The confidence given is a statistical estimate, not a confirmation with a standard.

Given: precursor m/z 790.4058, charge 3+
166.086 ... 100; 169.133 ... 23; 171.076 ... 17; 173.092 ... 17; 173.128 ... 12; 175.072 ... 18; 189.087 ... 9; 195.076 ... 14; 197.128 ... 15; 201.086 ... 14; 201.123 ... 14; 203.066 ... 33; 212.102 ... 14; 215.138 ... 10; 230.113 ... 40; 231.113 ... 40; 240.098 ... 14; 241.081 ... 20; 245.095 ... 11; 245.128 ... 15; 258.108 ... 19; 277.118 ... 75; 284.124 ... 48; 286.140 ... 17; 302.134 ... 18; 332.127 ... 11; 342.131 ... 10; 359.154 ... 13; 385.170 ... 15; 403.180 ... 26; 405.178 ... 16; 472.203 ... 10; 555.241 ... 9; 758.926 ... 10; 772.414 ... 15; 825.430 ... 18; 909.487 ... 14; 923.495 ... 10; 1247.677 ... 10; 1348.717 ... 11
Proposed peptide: DSVTSTFSKLREQLGPVTQEF
Confidence: strong
Other possibilities: nothing close
Modifications: none
Calculated mass: 2368.1911 Da
Precursor mass error: +1.9 ppm
Matched intensity: 70%
Protein: Apolipoprotein A-I (APOA1, P02647)
Protein positions: 75-95
Taxon: Homo sapiens
Measured neutral mass: 2368.196 Da
Order not fixed by the main ion series: D1-S2, S5-G15, P16-V17, T18-E20
What each peak is:
y1 166.086
internal PV-CO 169.133
internal TS-H2O 171.076
internal VT-CO 173.128
a2 175.072
internal TS 189.087
internal PV 197.128
internal VT 201.123
b2 203.066
internal TQ-H2O 212.102
internal TQ 230.113
internal EQ-H2O 240.098
internal EQ 258.108
y2-H2O 277.118
b3-H2O 284.124
b3 302.134
internal TQE 359.154
b4-H2O 385.170
b4 403.180
y3-H2O 405.178
b5-H2O 472.203
b15++ 825.430
b17++ 923.495

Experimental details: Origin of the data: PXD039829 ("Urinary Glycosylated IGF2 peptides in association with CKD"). The origin of the sample is Homo sapiens. Sample conditions: material: urine; method: CE-MS/MS, Orbitrap Velos, positive mode, HCD. Keep in mind that nobody digested this sample with a protease before measuring it.